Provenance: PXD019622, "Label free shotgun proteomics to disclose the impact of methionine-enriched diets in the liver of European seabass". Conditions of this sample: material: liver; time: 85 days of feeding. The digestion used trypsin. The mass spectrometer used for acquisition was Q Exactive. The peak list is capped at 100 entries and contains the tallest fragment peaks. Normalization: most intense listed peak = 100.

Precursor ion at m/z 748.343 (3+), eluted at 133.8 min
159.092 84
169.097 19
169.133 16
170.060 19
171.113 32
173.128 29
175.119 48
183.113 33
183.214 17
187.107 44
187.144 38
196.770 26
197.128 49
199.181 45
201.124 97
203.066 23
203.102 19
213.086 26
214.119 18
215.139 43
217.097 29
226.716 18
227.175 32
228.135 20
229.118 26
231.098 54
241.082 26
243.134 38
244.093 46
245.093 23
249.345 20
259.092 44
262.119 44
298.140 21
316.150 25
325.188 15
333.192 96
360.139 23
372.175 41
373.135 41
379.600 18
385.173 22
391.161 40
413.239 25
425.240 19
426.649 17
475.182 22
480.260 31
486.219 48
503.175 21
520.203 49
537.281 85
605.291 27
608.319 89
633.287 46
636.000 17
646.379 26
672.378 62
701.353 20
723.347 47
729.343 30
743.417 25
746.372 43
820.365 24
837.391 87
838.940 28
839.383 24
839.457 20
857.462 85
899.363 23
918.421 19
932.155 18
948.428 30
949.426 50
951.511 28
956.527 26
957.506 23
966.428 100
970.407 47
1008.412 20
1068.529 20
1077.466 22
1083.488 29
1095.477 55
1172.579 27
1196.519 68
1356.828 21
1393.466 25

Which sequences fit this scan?
FNEELLSDVTEENDAGFWK
Match probability: 0.99

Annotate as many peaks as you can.
159.092 -> immonium W, 244.093 -> int DAG, 245.093 -> b2-NH3, 262.119 -> b2, 298.140 -> int LSD-H2O, 316.150 -> int LSD, 333.192 -> y2, 360.139 -> int TEE, 372.175 -> int EEL, 373.135 -> int NEE, 391.161 -> b3, 480.260 -> y3, 486.219 -> int NEEL, 503.175 -> b4-NH3, 520.203 -> b4, 537.281 -> y4, 605.291 -> a5, 608.319 -> y5, 633.287 -> b5, 723.347 -> y6, 729.343 -> b6-NH3, 746.372 -> b6, 820.365 -> y7-NH3, 837.391 -> y7, 918.421 -> y16-NH3^2+, 948.428 -> b8, 966.428 -> y8, 1077.466 -> y9-H2O, 1095.477 -> y9, 1196.519 -> y10